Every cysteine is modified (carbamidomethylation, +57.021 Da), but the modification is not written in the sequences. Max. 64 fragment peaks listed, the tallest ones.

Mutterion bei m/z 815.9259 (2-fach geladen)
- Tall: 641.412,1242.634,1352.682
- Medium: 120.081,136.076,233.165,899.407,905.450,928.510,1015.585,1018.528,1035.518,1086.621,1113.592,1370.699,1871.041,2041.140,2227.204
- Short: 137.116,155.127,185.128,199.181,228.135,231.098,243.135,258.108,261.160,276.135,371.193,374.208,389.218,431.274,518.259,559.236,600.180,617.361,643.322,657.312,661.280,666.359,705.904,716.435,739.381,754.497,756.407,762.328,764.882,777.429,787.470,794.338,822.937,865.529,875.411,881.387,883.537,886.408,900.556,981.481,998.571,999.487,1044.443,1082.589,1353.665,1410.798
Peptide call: LFQEDDEIPLYLK[+8.0142]
Assignment confidence: secure, 99%
Mods: a heavy SILAC label on K13
Formula: C70[13C]6H115N13[15N]2O24
Theoretical neutral mass: 1629.8381 Da
Intensity explained: 50%
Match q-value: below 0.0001
Measured neutral mass: 1629.837 Da
Residues whose order the peaks leave open: L1-F2, P9-L10, Y11-L12
Explained peaks: 641.41 (y5); 1242.63 (y10); 1352.68 (y11-H2O); 233.17 (a2); 1113.59 (y9); 120.08 (Imm-F); 1370.70 (y11); 136.08 (Imm-Y); 261.16 (b2); 1353.67 (y11-NH3); 883.54 (y7); 431.27 (y3); 374.21 (internal-PLY); 137.12 (y1-H2O); 155.13 (y1); 243.14 (internal-EI); 518.26 (b4); 998.57 (y8); 754.50 (y6); 276.14 (internal-FQ); 389.22 (b3); 258.11 (internal-QE); 865.53 (y7-H2O)

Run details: Source organism: Homo sapiens. Recorded for this sample: strain: Jurkat T cells with heavy-labelled Raji B cells; material: PD-1-OST affinity-purified complexes from cell lysate; extract: Strep-Tactin affinity purification. The proteins underwent trypsin digestion. Spectra were acquired on Orbitrap Fusion Lumos. Where isotope peaks gave a fragment's charge, it was converted to its singly charged m/z.